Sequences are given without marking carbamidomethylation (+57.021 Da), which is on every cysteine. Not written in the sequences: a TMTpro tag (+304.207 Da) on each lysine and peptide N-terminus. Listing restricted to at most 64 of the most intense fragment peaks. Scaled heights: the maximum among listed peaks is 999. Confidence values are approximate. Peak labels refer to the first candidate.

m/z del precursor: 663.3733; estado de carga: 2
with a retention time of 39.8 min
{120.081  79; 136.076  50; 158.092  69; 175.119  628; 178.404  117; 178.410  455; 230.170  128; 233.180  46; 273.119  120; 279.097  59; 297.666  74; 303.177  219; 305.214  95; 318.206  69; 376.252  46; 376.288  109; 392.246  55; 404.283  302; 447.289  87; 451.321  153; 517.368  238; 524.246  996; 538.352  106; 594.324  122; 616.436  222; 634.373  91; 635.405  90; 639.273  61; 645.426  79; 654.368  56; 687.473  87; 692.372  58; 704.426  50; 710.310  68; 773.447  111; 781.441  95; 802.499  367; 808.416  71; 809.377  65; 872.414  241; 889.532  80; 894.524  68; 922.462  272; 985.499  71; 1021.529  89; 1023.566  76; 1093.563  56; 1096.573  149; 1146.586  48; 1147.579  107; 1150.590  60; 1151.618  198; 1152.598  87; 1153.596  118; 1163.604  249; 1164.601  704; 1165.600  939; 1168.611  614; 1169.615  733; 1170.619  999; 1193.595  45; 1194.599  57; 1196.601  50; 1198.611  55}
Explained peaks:
y1 +R 175.119
y2 +Q 303.177
y5 +FLE 692.372
b1 +S 392.246
b3 +IE 634.373
b4 +F 781.441
b5 +L 894.524
b6 +E 1023.566
b7 +Q 1151.618
y1-NH3 158.092
precursor-H2O^2 654.368
F immonium 120.081
intact tag 305.214
Suggested sequence: SIEFLEQR
Reliability: fairly confident, 90%
PTMs: only the fixed ones
Explained intensity: 15%
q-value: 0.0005
Protein: Telomerase-binding protein EST1A (SMG6, Q86US8)

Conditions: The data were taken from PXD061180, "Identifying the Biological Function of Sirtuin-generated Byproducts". The analysed material came from Homo sapiens. Sample details: strain: HCT116; material: cell lysate; extract: soluble fraction after 48-58 °C heat gradient; multiplexed treatments: water control, O-acetyl-ADP-ribose, ADP-ribose, nicotinamide, NAD, AMP (1 mM each). The digestion used trypsin. Data were collected with HCD fragmentation on Orbitrap Fusion Lumos.